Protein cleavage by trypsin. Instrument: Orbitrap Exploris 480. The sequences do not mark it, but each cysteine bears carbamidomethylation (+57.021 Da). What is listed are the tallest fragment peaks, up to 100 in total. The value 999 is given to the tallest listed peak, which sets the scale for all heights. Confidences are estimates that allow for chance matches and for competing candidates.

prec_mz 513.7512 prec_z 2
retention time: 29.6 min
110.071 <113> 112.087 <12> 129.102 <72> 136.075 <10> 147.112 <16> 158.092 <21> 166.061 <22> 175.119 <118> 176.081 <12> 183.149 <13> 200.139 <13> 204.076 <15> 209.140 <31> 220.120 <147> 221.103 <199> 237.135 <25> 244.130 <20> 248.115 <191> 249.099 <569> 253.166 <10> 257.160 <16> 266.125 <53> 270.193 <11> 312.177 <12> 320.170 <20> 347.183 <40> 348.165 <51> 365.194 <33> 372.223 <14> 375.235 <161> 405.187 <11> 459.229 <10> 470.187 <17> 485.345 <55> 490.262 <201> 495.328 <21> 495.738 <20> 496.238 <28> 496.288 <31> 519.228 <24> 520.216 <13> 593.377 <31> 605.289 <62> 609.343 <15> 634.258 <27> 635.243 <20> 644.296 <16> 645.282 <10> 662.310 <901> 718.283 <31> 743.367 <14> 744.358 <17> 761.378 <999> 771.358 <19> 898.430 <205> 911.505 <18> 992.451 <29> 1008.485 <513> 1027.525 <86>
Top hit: QHVGDDTVR - high
PTMs: none | Elemental formula: C41H67N15O16 | Matched intensity: 72% | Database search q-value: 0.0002 | Termini: one end was not made by the enzyme | Residues the ladder does not order: T7-V8
Interpreted peaks:
m/z 175.119: y1+
m/z 375.235: y3+
m/z 490.262: y4+
m/z 605.289: y5+
m/z 662.310: y6+
m/z 761.378: y7+
m/z 898.430: y8+
m/z 266.125: b2+
m/z 365.194: b3+
m/z 158.092: y1-NH3+
m/z 257.160: y2-NH3+
m/z 644.296: y6-H2O+
m/z 645.282: y6-NH3+
m/z 743.367: y7-H2O+
m/z 744.358: y7-NH3+
m/z 248.115: b2-H2O+
m/z 249.099: b2-NH3+
m/z 347.183: b3-H2O+
m/z 348.165: b3-NH3+
m/z 405.187: b4-NH3+
m/z 519.228: b5-H2O+
m/z 520.216: b5-NH3+
m/z 634.258: b6-H2O+
m/z 635.243: b6-NH3+
m/z 209.140: internal HV-CO
m/z 237.135: internal HV
m/z 110.071: Imm-H
m/z 112.087: Imm-R-NH3